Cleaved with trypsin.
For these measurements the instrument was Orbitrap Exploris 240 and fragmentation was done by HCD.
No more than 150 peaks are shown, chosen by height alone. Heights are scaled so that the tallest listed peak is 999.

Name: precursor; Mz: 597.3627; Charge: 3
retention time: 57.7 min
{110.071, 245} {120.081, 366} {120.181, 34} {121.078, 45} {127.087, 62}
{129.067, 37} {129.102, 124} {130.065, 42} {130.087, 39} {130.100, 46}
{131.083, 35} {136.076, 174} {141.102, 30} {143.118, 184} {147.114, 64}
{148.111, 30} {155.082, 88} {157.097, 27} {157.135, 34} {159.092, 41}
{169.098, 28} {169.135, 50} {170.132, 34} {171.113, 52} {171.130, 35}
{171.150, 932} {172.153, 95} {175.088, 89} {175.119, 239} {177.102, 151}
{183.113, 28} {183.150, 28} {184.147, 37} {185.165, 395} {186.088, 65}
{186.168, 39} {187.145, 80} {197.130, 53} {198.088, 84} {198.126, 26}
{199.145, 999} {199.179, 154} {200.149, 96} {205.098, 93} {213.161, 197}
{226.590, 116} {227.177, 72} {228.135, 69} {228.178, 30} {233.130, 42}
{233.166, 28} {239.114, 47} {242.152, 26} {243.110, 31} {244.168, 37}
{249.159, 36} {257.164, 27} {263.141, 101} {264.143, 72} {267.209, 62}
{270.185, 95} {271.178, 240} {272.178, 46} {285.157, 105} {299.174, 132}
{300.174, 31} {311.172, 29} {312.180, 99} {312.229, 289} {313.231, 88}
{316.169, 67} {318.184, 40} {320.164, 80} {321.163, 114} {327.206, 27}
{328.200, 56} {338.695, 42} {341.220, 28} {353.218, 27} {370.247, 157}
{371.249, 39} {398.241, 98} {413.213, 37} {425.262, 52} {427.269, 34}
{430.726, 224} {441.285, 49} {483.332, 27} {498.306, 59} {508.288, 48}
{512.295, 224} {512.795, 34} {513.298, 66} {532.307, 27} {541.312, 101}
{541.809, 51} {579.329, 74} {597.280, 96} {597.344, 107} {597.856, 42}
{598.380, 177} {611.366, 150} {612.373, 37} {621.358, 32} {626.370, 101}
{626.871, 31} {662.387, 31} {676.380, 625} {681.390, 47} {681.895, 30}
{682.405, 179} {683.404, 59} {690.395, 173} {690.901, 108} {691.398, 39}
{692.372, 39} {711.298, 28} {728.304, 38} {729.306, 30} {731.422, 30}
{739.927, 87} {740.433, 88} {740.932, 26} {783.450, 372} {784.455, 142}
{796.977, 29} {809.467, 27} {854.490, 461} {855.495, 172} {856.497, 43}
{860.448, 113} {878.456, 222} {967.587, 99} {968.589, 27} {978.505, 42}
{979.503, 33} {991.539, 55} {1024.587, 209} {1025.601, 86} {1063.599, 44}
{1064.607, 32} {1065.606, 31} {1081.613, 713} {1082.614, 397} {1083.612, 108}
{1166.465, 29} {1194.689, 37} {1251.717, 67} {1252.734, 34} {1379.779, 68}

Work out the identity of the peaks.
- 175.119: y1 +R
- 312.180: y2 +H
- 425.262: y3 +L
- 512.295: y4 +S
- 611.366: y5 +V
- 682.405: y6 +A
- 783.450: y7 +T
- 854.490: y8 +A
- 1024.587: y10 +GL
- 1081.613: y11 +G
- 541.312: y11++
- 1194.689: y12 +I
- 1251.717: y13 +G
- 626.370: y13++
- 1379.779: y15 +GA
- 690.395: y15++
- 739.927: y16++ +V
- 199.145: b2 +VV
- 312.229: b3 +I
- 1063.599: y11-H2O
- 532.307: y11-H2O++
- 681.390: y15-H2O++
- 731.422: y16-NH3++
- 171.150: a2
- 129.067: internal GA
- 129.102: internal VG-CO
- 143.118: internal GI-CO
- 157.097: internal VG
- 171.113: internal GI
- 185.165: internal VI-CO
- 186.088: internal GAG
- 213.161: internal VI
- 228.135: internal VGA
- 242.152: internal AGI
- 270.185: internal IVG
- 285.157: internal VGAG
- 299.174: internal GAGI
- 341.220: internal IVGA
- 110.071: H immonium
- 172.153: a2 isotope
- 186.168: internal VI-CO isotope
- 200.149: b2 isotope
- 300.174: internal GAGI isotope
- 313.231: b3 isotope
- 513.298: y4 isotope
- 541.809: y11++ isotope
- 612.373: y5 isotope
- 626.871: y13++ isotope
- 681.895: y15-H2O++ isotope
- 683.404: y6 isotope
- 690.901: y15++ isotope
- 691.398: y15++ 2nd isotope
- 740.433: y16++ isotope
- 740.932: y16++ 2nd isotope
- 784.455: y7 isotope
- 855.495: y8 isotope
- 856.497: y8 2nd isotope
- 1064.607: y11-H2O isotope
- 1065.606: y11-H2O 2nd isotope
- 1082.614: y11 isotope
- 1083.612: y11 2nd isotope

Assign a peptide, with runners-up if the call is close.
VVIVGAGIGGLATAVSLHR
P(correct): 0.99

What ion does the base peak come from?
The ion b2 accounts for m/z 199.145: the first 2 residues (VV), charge 1+.

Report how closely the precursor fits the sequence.
Taking 597.3597 as the calculated m/z, the error equals +4.9 ppm.

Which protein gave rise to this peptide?
CTF2A (Q9ZSN8), residues 57 to 75 (other genes whose proteins hold it: 5).